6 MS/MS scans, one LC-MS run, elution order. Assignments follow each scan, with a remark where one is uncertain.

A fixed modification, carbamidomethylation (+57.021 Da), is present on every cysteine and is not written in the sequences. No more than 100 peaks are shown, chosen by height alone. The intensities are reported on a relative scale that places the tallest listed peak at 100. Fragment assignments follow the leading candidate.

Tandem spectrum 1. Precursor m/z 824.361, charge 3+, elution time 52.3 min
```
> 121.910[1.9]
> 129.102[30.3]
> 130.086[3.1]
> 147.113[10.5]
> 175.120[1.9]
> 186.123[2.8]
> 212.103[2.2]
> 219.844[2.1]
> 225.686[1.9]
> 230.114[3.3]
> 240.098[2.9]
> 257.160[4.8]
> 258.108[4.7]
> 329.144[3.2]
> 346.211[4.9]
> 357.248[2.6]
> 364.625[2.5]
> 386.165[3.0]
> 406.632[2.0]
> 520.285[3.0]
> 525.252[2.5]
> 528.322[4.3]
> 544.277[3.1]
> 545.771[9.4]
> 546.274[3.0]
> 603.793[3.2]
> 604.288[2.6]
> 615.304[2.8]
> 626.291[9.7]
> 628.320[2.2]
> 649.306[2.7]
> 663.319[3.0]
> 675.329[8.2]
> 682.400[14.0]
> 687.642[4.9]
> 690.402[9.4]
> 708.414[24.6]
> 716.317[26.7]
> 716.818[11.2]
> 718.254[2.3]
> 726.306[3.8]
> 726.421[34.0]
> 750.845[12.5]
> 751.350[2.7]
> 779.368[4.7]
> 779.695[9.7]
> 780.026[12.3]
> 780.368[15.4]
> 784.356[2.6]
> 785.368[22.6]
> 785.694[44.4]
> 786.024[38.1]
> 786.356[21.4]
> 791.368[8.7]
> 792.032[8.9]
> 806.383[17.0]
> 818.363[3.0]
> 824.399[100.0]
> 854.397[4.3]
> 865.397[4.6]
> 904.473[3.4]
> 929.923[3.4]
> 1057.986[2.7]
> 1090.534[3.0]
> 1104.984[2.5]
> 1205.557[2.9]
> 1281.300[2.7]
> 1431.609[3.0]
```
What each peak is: 147.113 = y1 +K | 346.211 = y3 +AQ | 675.329 = y6 +AEE | 904.473 = y8 +TK | 1090.534 = y10 +GE | 545.771 = y10++ | 1205.557 = y11 +N[Deamidated] | 258.108 = b2 +QE | 329.144 = b3 +A | 386.165 = b4 +G | 129.102 = y1-H2O | 130.086 = y1-NH3 | 257.160 = y2-H2O | 750.845 = y14-H2O++ | 865.397 = y17-H3PO4++ | 929.923 = y18-H3PO4++ | 1057.986 = y21-H3PO4++ | 240.098 = b2-H2O | 854.397 = b9-H3PO4 | 230.114 = a2 | 791.368 = p-H3PO4+++ | 546.274 = y10++ isotope | 751.350 = y14-H2O++ isotope
Interpretation: QEAGKEGT[Phospho]APSEN[Deamidated]GETKAEEAQK isolated at M+1
Certainty: highly likely
Modifications: phosphorylation on T8 and deamidation on N13; Formula: C96H157N28O46P; Protein's organism: Homo sapiens; Observed mass: 2470.061 Da (M+1 peak); Stretches of unproven order: Q1-E2, K5-E12, G14-E15, T16-K17, A18-E20, A21-Q22

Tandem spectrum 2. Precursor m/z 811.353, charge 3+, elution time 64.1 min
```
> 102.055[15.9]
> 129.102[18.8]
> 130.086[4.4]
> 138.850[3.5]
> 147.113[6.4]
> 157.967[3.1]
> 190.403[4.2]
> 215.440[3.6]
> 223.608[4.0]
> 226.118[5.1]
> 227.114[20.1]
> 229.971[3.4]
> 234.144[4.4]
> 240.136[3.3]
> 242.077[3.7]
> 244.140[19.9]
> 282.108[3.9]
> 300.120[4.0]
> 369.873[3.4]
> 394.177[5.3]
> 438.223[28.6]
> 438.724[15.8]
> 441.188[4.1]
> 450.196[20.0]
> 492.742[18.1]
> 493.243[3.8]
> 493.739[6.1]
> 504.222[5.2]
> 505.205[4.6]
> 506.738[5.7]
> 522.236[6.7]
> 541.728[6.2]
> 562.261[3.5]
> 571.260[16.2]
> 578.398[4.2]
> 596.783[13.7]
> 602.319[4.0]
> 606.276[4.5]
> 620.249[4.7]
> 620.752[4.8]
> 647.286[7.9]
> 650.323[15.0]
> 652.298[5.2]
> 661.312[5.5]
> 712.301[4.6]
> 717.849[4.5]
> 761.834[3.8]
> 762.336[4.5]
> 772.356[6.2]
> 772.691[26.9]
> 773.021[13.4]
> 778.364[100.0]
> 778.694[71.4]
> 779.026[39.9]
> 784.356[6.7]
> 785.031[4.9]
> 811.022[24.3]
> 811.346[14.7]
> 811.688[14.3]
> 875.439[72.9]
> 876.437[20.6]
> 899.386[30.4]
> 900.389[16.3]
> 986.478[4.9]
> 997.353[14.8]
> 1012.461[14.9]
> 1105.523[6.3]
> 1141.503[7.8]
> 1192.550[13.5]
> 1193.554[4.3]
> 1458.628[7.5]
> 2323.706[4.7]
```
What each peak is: 147.113 = y1 +K | 234.144 = y2 +S | 394.177 = y3 +C | 522.236 = y4 +Q | 650.323 = y5 +K | 875.439 = y7 +PQ | 438.223 = y7++ | 1105.523 = y9 +TE | 1192.550 = y10 +S | 596.783 = y10++ | 661.312 = y11++ +E | 717.849 = y12++ +I | 244.140 = b2 +SR | 997.353 = b9 | 620.249 = b11++ +IE | 129.102 = y1-H2O | 130.086 = y1-NH3 | 504.222 = y4-H2O | 505.205 = y4-NH3 | 986.478 = y8-H2O | 493.739 = y8-H2O++ | 652.298 = y11-H2O++ | 227.114 = b2-NH3 | 784.356 = b8-H3PO4 | 899.386 = b9-H3PO4 | 450.196 = b9-H3PO4++ | 1012.461 = b10-H3PO4 | 506.738 = b10-H3PO4++ | 1141.503 = b11-H3PO4 | 571.260 = b11-H3PO4++ | 1458.628 = b14-H3PO4 | 778.364 = p-H3PO4+++ | 811.022 = p+++ | 226.118 = int PQ | 102.055 = Imm-E | 438.724 = y7++ isotope | 620.752 = b11++ isotope | 778.694 = p-H3PO4+++ isotope | 779.026 = p-H3PO4+++ 2nd isotope | 876.437 = y7 isotope | 900.389 = b9-H3PO4 isotope | 1193.554 = y10 isotope
Interpretation: SRPTS[Phospho]EGSDIESTEPQKQCSK isolated at M+1
Certainty: about even
Lower-ranked matches: SRPTSEGS[Phospho]DIESTEPQKQCSK isolated at M+1 (less likely); SRPT[Phospho]SEGSDIESTEPQKQCSK isolated at M+1 (less likely)
Too few site-determining ions to place the modification firmly.
Protein's organism: Homo sapiens; Observed mass: 2431.037 Da (M+1 peak)

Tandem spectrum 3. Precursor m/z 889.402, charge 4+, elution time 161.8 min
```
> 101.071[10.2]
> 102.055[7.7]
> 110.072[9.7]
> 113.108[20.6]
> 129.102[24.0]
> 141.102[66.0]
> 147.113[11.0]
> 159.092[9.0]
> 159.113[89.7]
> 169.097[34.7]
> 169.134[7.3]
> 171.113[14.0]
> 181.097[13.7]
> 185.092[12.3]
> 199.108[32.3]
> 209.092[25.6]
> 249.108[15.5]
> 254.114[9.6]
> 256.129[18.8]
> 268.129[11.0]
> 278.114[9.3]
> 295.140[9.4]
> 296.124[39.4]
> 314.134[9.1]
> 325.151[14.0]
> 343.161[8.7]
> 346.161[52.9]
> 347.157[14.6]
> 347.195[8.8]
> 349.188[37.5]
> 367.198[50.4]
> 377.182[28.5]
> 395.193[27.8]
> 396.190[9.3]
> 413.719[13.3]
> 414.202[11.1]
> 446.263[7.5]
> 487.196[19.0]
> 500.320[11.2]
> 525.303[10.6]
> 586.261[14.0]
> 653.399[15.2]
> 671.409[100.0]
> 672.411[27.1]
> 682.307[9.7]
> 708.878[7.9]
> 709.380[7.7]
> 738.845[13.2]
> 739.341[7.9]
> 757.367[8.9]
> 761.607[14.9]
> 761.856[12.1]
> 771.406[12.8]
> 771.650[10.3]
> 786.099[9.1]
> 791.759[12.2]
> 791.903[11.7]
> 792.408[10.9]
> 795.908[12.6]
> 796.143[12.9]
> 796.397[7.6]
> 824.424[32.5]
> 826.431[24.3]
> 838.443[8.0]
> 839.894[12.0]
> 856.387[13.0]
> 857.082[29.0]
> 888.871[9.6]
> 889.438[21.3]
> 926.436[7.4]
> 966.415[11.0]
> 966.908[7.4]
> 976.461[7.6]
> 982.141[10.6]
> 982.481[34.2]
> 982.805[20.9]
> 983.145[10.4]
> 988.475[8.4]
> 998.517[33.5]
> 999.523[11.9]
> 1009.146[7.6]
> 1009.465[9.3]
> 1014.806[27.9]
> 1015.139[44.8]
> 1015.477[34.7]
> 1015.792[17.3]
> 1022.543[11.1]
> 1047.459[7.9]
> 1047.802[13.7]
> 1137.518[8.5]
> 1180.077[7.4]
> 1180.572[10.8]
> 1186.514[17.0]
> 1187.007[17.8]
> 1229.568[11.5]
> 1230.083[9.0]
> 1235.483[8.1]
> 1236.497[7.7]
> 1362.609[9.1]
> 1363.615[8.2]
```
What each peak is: 147.113 = y1 +K | 347.195 = y3 +AE | 446.263 = y4 +V | 671.409 = y6 +PK | 998.517 = y9 +PDD | 708.878 = y13++ | 1047.459 = y28+++ | 314.134 = b3 +EPS | 129.102 = y1-H2O | 653.399 = y6-H2O | 791.903 = y15-H3PO4++ | 209.092 = b2-H2O | 296.124 = b3-H2O | 395.193 = b4-H2O | 102.055 = a1 | 199.108 = a2 | 256.129 = int PAS | 487.196 = int PASCA | 525.303 = int PKVAE | 110.072 = Imm-H | 672.411 = y6 isotope | 709.380 = y13++ isotope | 792.408 = y15-H3PO4++ isotope | 999.523 = y9 isotope | 1047.802 = y28+++ isotope
Interpretation: EPSVPASCAVSATYERS[Phospho]PS[Phospho]PAHLPDDPKVAEK isolated at M+2
Certainty: about even
Lower-ranked matches: EPSVPASCAVS[Phospho]ATYERSPS[Phospho]PAHLPDDPKVAEK isolated at M+2 (less likely); EPSVPASCAVS[Phospho]ATYERS[Phospho]PSPAHLPDDPKVAEK isolated at M+2 (less likely)
Too few site-determining ions to place the modification firmly.
Observed mass: 3553.579 Da (M+2 peak)

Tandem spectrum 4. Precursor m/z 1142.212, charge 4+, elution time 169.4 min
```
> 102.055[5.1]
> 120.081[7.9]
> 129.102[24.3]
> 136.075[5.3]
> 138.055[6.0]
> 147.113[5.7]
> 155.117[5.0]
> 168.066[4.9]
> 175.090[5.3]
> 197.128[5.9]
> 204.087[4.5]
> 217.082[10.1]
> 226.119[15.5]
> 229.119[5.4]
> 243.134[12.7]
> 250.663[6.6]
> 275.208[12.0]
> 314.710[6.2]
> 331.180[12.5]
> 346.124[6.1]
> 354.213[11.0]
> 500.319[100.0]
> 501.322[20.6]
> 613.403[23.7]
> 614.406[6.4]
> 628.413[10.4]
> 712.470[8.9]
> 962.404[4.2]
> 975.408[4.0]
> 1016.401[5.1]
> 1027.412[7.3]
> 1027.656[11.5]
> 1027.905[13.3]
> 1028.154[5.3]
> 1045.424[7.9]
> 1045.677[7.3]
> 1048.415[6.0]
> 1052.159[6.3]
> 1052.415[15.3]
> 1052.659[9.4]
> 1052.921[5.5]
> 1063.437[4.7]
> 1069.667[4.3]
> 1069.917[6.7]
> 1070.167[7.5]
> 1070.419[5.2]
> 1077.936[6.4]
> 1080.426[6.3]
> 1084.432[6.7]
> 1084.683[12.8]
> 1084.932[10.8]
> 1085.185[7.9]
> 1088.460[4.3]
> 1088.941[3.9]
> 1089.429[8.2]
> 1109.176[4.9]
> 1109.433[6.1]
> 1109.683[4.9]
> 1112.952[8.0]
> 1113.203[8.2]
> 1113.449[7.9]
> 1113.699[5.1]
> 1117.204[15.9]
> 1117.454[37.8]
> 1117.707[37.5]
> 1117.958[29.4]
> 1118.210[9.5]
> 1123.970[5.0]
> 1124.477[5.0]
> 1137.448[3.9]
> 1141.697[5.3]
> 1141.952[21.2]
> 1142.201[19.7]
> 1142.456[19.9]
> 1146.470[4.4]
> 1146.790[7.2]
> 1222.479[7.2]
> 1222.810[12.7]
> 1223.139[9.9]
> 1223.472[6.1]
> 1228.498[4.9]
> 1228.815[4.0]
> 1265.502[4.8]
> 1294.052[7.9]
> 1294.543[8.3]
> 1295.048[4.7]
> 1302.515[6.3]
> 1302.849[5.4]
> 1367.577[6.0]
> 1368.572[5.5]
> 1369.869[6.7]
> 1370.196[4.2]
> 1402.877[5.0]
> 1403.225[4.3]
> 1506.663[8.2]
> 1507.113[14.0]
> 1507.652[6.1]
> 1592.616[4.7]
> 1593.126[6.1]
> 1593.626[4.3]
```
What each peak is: 217.082 = b2 +TD | 346.124 = b3 +E | 975.408 = b17++ | 1088.460 = b19++ +PE | 1123.970 = b20++ +A | 1294.052 = b23++ +PNE | 1367.577 = b24++ +F | 1592.616 = b28++ | 1222.479 = b32+++ | 243.134 = y2-H2O | 1117.204 = p-H3PO4++++ | 1137.448 = p-NH3++++ | 102.055 = Imm-E | 120.081 = Imm-F | 136.075 = Imm-Y | 1117.454 = p-H3PO4++++ isotope | 1117.707 = p-H3PO4++++ 2nd isotope | 1117.958 = p-H3PO4++++ 3rd isotope | 1124.477 = b20++ isotope | 1222.810 = b32+++ isotope | 1223.139 = b32+++ 2nd isotope | 1223.472 = b32+++ 3rd isotope | 1294.543 = b23++ isotope | 1295.048 = b23++ 2nd isotope | 1593.126 = b28++ isotope | 1593.626 = b28++ 2nd isotope
Interpretation: TDEADAEERGPEENYSRPEAPNEFYDGDHDNDKES[Phospho]DVEI isolated at M+2
Certainty: about even
Lower-ranked matches: TDEADAEERGPEENYSRPEAPNEFY[Phospho]DGDHDNDKESDVEI isolated at M+2 (less likely)
Too few site-determining ions to place the modification firmly.
Protein's organism: Homo sapiens; Observed mass: 4564.819 Da (M+2 peak)

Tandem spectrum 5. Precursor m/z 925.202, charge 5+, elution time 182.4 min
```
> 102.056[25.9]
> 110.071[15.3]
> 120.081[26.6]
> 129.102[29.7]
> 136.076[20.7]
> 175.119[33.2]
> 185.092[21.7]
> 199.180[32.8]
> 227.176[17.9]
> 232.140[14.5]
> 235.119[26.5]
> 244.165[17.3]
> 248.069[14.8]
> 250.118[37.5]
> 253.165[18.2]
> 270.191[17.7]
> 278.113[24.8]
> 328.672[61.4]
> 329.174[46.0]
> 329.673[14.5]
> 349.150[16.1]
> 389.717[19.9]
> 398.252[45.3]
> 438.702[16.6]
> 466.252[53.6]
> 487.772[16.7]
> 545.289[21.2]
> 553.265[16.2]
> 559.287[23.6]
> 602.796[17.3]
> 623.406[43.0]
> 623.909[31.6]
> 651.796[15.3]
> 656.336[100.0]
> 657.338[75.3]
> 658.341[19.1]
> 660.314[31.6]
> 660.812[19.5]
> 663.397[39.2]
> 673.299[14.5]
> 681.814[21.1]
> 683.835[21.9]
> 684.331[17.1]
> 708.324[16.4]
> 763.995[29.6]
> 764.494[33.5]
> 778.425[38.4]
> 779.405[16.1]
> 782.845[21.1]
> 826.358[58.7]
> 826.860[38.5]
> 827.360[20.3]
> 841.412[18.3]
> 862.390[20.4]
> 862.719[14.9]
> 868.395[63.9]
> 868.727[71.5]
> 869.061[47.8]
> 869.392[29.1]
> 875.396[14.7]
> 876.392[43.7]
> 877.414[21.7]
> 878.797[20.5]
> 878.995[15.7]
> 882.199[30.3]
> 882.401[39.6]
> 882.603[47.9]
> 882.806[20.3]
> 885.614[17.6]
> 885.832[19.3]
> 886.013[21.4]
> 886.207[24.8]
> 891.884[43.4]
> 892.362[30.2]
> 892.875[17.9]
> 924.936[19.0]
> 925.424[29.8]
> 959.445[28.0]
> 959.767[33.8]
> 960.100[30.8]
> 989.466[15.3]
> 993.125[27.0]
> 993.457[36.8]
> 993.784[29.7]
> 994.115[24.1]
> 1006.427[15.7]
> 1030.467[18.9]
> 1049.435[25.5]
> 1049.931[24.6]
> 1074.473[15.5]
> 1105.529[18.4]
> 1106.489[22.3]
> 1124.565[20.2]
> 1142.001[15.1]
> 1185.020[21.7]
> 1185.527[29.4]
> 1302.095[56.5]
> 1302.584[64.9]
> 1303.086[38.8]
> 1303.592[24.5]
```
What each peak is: 175.119 = y1 +R | 232.140 = y2 +G | 466.252 = y4 +PH | 841.412 = y7 +SCK | 1105.529 = y9 +TY | 553.265 = y9++ | 681.814 = y11++ +QE | 782.845 = y13++ +SD | 826.358 = y14++ +S | 891.884 = y15++ +M | 1049.435 = y18++ +SDI | 1185.020 = y21++ +SAI | 1302.095 = y23++ +PH | 868.395 = y23+++ | 959.445 = y26+++ +SSV | 993.125 = y27+++ +T | 270.191 = b2 +IR | 398.252 = b3 +Q | 876.392 = b7 | 438.702 = b7++ | 989.466 = b8 +L | 673.299 = y11-NH3++ | 253.165 = b2-NH3 | 663.397 = b6-H3PO4 | 778.425 = b7-H3PO4 | 389.717 = b7-H3PO4++ | 651.796 = b11-H3PO4++ | 102.056 = Imm-E | 110.071 = Imm-H | 136.076 = Imm-Y | 826.860 = y14++ isotope | 827.360 = y14++ 2nd isotope | 868.727 = y23+++ isotope | 869.061 = y23+++ 2nd isotope | 869.392 = y23+++ 3rd isotope | 993.457 = y27+++ isotope | 993.784 = y27+++ 2nd isotope | 994.115 = y27+++ 3rd isotope | 1049.931 = y18++ isotope | 1185.527 = y21++ isotope
Interpretation: IRQPS[Phospho]VDLT[Phospho]DDDQTSSVPHSAISDIMSSDQETYSCKPHGR isolated at M+2
Certainty: less likely
Lower-ranked matches: IRQPS[Phospho]VDLTDDDQTS[Phospho]SVPHSAISDIMSSDQETYSCKPHGR isolated at M+2 (less likely); IRQPS[Phospho]VDLTDDDQTSS[Phospho]VPHSAISDIMSSDQETYSCKPHGR isolated at M+2 (less likely); IRQPS[Phospho]VDLTDDDQT[Phospho]SSVPHSAISDIMSSDQETYSCKPHGR isolated at M+2 (less likely)
Too few site-determining ions to place the modification firmly.
Protein's organism: Homo sapiens; Observed mass: 4620.974 Da (M+2 peak)

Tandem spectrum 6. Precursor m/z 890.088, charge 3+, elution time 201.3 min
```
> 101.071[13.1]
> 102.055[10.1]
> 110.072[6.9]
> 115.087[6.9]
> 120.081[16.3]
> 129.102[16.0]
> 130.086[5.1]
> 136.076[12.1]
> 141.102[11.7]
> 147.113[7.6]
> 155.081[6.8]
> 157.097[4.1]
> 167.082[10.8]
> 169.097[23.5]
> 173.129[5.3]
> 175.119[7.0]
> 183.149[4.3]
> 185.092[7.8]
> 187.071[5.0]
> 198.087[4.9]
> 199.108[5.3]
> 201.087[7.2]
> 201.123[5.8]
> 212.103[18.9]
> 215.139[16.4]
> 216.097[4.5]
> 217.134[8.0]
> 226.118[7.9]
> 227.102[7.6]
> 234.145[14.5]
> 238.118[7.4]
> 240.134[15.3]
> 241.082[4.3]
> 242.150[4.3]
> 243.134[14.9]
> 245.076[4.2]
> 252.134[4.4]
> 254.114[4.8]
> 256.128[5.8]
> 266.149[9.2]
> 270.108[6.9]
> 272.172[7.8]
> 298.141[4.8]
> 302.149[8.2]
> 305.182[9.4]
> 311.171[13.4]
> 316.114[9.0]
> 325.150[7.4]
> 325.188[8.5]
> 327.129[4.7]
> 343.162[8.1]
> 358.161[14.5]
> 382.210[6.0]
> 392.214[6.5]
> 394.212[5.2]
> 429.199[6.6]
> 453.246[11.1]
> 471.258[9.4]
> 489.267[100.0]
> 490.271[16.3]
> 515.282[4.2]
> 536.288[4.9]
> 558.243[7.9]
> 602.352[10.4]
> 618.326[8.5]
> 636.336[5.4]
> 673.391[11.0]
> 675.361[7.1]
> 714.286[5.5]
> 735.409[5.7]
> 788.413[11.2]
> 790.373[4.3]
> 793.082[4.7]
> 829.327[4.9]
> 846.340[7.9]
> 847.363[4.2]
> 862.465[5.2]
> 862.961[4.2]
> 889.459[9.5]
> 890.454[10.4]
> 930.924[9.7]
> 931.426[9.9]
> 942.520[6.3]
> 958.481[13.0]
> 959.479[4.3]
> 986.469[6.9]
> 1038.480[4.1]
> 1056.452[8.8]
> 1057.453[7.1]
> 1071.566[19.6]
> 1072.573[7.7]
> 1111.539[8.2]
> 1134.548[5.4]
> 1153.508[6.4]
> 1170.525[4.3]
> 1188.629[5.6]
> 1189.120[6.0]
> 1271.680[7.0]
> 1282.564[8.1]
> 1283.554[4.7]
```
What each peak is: 147.113 = y1 +K | 234.145 = y2 +S | 305.182 = y3 +A | 392.214 = y4 +S | 489.267 = y5 +P | 602.352 = y6 +L | 673.391 = y7 +A | 788.413 = y8 +D | 1056.452 = y10 +S[Phospho]T | 243.134 = b2 +LE | 358.161 = b3 +D | 429.199 = b4 +A | 558.243 = b5 +E | 846.340 = b8 +SSN | 1170.525 = b11 +PNL | 129.102 = y1-H2O | 130.086 = y1-NH3 | 471.258 = y5-H2O | 958.481 = y10-H3PO4 | 1071.566 = y11-H3PO4 | 536.288 = y11-H3PO4++ | 1271.680 = y13-H3PO4 | 862.465 = y17-H3PO4++ | 714.286 = b7-H2O | 829.327 = b8-NH3 | 1153.508 = b11-NH3 | 215.139 = a2 | 238.118 = int PSA-H2O | 256.128 = int PSA | 316.114 = int EDA | 325.188 = int PNL | 343.162 = int PSAS | 453.246 = int PNLQ | 101.071 = Imm-Q | 102.055 = Imm-E | 490.271 = y5 isotope | 862.961 = y17-H3PO4++ isotope | 959.479 = y10-H3PO4 isotope | 1057.453 = y10 isotope | 1072.573 = y11-H3PO4 isotope
Interpretation: LEDAESSNPNLQSLLS[Phospho]TDALPSASK isolated at M+1
Certainty: highly likely
Lower-ranked matches: LEDAESSNPNLQSLLST[Phospho]DALPSASK isolated at M+1 (less likely)
Too few site-determining ions to place the modification firmly.
Modifications: phosphorylation on S16; Formula: C108H180N29O47P; Protein's organism: Homo sapiens; Observed mass: 2667.242 Da (M+1 peak); Stretches of unproven order: L1-E2, S6-N8, P9-L11, Q12-L15, S16-T17

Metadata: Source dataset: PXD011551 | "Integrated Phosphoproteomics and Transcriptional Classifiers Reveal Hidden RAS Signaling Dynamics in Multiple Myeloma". The sample under study is from Homo sapiens. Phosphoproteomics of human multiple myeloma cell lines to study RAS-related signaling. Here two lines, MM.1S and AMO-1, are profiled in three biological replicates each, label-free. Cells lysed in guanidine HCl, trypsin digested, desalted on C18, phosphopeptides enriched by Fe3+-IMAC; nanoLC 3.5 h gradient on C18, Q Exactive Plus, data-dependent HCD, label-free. The sample: health: multiple myeloma; strain: AMO-1; extract: phosphopeptide enrichment (Fe3+-IMAC). Peptides were generated by digestion with trypsin. The spectra come from Q Exactive Plus, and fragmentation was by HCD.